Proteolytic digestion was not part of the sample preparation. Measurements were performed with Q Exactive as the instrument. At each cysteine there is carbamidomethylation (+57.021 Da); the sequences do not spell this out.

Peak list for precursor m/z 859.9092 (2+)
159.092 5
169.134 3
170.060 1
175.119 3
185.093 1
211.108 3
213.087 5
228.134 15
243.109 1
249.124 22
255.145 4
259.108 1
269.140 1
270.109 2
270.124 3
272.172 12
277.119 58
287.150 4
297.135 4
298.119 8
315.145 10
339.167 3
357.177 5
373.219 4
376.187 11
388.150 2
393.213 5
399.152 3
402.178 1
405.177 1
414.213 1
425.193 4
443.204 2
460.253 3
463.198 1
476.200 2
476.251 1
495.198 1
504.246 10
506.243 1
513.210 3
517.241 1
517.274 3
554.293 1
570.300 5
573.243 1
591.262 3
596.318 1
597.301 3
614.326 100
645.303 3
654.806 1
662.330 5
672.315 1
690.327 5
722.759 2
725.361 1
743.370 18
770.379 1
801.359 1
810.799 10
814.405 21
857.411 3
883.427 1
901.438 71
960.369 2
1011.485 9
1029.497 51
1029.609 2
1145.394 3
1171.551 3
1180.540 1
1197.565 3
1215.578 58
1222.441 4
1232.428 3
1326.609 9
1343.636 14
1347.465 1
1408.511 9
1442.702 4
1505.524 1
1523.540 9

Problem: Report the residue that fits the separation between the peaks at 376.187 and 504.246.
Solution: That is a gap of 128.059, so it matches glutamine (Q) (residue mass 128.059).

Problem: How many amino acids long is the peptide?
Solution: Length: 15 residues.

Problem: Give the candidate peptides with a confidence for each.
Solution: FEVQWQSAEPGSTPR (confidence 99%)

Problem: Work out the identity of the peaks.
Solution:
159.092 → immonium W
175.119 → y(1)
228.134 → VQ internal
249.124 → a(2)
255.145 → y(2)-NH3
259.108 → b(2)-H2O
272.172 → y(2)
277.119 → b(2)
287.150 → QW-CO internal
315.145 → QW internal
339.167 → EVQ-H2O internal
357.177 → EVQ internal
373.219 → y(3)
376.187 → b(3)
402.178 → WQS internal
414.213 → VQW internal
443.204 → QWQ internal
460.253 → y(4)
476.251 → a(4)
504.246 → b(4)
506.243 → y(10)-H2O++
517.274 → y(5)
596.318 → y(6)-H2O
597.301 → y(6)-NH3
614.326 → y(6)
662.330 → a(5)
672.315 → y(12)++
690.327 → b(5)
725.361 → y(7)-H2O
743.370 → y(7)
801.359 → b(6)-NH3
814.405 → y(8)
883.427 → y(9)-H2O
901.438 → y(9)
1011.485 → y(10)-H2O
1029.497 → y(10)
1197.565 → y(11)-H2O
1215.578 → y(11)
1326.609 → y(12)-NH3
1343.636 → y(12)
1442.702 → y(13)

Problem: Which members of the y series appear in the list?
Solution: y1, y2, y3, y4, y5, y6, y7, y8, y9, y10, y11, y12 and y13.

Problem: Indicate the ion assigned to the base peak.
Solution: m/z 614.326 is assigned as y(6), that is, the last 6 residues (PGSTPR), charge 1+.

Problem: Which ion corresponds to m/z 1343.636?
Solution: m/z 1343.636 corresponds to y(12), i.e. the last 12 residues (QWQSAEPGSTPR), charge 1+.